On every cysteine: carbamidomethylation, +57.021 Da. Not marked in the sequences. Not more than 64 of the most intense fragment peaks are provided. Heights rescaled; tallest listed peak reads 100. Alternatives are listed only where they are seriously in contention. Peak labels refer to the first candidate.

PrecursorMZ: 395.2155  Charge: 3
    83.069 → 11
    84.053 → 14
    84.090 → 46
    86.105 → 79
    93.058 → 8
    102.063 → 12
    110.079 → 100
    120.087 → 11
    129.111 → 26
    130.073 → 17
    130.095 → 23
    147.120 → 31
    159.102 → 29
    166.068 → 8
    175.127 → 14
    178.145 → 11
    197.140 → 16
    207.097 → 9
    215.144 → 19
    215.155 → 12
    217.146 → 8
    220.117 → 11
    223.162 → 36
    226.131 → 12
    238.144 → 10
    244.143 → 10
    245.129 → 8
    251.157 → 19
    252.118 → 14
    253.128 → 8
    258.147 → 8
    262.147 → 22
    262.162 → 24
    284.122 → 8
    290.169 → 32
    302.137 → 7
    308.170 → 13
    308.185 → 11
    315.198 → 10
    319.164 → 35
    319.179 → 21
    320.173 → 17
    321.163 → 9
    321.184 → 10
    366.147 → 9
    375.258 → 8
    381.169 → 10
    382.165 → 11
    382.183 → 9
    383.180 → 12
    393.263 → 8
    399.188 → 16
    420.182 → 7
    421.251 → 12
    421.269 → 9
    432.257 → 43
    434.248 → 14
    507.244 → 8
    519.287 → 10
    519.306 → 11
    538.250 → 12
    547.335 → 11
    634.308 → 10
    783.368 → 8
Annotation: [(432.257, "y4"), (262.147, "y2"), (308.170, "b3"), (421.251, "b4"), (634.308, "y6"), (244.143, "y2-H2O"), (519.287, "y5"), (382.183, "y7++"), (245.129, "y2-NH3")]
First choice: HIGIEDSGISR [very likely]
Elemental formula: C49H82N16O18
Calculated monoisotopic mass: 1182.5993 Da
Matched intensity: 12%
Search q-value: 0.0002
Observed mass: 1182.625 Da

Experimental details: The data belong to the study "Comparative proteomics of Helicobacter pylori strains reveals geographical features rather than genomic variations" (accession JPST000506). Sample details: organism: Helicobacter pylori. Proteins were subjected to digestion with trypsin.